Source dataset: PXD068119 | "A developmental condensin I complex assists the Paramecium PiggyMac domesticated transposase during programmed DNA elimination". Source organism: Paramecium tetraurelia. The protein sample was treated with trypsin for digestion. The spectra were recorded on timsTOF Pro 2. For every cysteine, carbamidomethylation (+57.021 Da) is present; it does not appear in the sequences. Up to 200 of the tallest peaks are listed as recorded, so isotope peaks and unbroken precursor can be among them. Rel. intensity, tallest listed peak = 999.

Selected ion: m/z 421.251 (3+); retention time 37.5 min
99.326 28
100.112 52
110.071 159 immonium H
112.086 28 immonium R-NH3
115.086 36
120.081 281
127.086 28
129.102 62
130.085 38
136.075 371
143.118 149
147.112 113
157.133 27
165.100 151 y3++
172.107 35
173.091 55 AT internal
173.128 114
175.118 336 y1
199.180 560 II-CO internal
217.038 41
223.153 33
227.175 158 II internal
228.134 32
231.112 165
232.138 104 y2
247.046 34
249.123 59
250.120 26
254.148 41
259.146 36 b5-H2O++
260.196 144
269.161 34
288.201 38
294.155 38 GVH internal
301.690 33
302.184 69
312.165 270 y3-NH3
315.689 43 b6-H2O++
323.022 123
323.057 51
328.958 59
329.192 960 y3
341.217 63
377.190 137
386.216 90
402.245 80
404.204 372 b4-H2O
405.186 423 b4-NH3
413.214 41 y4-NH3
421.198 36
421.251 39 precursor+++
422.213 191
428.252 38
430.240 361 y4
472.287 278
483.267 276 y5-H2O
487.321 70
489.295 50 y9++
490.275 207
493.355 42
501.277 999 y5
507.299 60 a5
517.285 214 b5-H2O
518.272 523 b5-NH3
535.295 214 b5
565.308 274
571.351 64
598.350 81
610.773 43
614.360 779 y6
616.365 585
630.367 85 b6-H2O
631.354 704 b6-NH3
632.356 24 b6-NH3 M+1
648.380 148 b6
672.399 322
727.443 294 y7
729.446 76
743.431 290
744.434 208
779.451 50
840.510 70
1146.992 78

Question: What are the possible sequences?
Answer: QGVHIIIATPGR - 99%

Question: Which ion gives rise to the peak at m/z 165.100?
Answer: The ion at m/z 165.100 is y3++, corresponding to the last 3 residues (PGR), charge 2+.

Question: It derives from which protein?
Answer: RNA helicase (GSPATT00012605001, A0D232), residues 173 to 184; the same sequence is also encoded elsewhere (other genes: 3).

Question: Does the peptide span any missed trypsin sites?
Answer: None.

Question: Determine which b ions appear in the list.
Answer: b5 and b6.